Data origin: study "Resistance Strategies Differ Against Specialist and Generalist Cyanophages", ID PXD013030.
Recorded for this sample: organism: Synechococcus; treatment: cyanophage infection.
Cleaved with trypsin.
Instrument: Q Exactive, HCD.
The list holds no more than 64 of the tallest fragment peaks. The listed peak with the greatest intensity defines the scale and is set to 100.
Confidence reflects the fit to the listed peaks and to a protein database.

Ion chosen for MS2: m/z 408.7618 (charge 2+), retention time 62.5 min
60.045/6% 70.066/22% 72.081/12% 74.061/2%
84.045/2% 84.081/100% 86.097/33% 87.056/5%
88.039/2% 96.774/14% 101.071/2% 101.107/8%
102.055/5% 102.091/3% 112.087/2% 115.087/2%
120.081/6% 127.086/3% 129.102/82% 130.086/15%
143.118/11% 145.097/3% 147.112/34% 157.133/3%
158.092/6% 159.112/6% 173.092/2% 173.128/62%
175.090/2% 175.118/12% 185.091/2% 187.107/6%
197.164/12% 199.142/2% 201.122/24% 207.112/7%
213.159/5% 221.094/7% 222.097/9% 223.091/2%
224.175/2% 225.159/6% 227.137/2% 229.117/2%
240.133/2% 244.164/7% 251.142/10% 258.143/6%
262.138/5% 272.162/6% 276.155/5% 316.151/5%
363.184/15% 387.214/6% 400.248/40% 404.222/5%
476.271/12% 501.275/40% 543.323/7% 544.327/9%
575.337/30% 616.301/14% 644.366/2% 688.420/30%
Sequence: KLVLSQ(+0.98)K (0.99)
Calculated mass: 815.5117 Da | Bond coverage: 6 of 6 | Precursor neutral mass: 815.509 Da | Order taken from the database: none
Fragment ions:
- Imm-S, 60.05
- Imm-V, 72.08
- Imm-K-NH3, 84.08
- Imm-L/I, 86.10
- a1, 101.11
- y1-H2O, 129.10
- y1-NH3, 130.09
- y1, 147.11
- b2-H2O, 224.18
- b2-NH3, 225.16
- y2-H2O, 258.14
- y2, 276.16
- y3, 363.18
- p-NH3²⁺, 400.25
- y4, 476.27
- y5, 575.34
- y6, 688.42